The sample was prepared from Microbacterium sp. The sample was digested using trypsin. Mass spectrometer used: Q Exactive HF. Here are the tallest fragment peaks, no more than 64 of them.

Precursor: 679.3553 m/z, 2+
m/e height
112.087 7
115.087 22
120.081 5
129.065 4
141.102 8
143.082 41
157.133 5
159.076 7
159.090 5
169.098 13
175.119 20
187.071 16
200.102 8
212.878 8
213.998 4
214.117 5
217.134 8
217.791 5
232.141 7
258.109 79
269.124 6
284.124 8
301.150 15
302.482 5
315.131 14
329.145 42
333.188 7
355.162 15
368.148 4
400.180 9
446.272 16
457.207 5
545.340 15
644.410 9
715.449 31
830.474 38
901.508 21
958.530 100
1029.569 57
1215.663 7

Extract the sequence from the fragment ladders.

The uncharged mass of the precursor at m/z 679.3553 (2+) is 1356.696 Da.

y series, C-terminal residue first, counted from water plus a proton (19.018):
y1 175.119: +156.101 = R
y2 232.141: +57.022 = G
y3 333.188: +101.047 = T
y4 446.272: +113.084 = L/I
y5 545.340: +99.068 = V
y6 644.410: +99.070 = V
y7 715.449: +71.039 = A
y8 830.474: +115.025 = D
y9 901.508: +71.034 = A
y10 958.530: +57.022 = G
y11 1029.569: +71.039 = A
From the last y ion to the intact peptide (MH+): 328.13 = residues left unassigned

From the N-terminus, the b series, with one proton (1.007) as its origin:
b2 143.082: +142.075 = a mass that would fit A + A
b3 258.109: +115.027 = D
b4 329.145: +71.036 = A
b5 400.180: +71.035 = A
b6 457.207: +57.027 = G

Result: <142.075>DAAGADAVVLTGR, incomplete where a mass is shown. L is written for L/I.

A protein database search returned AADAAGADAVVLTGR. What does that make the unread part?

AA accounts for the 142.075 gap (calc. 142.074).
The peptide's calculated mass is 1356.700 Da.

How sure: confident
Marked peaks:
y1: 175.119
y2: 232.141
y3: 333.188
y4: 446.272
y5: 545.340
y6: 644.410
y7: 715.449
y8: 830.474
y9: 901.508
y10: 958.530
y11: 1029.569
b2: 143.082
b3: 258.109
b4: 329.145
b5: 400.180
b6: 457.207
a2: 115.087
a4: 301.150
int AG: 129.065
int TG: 159.076
int AD: 187.071
int AAG: 200.102
int DAAG: 315.131
immonium R-NH3: 112.087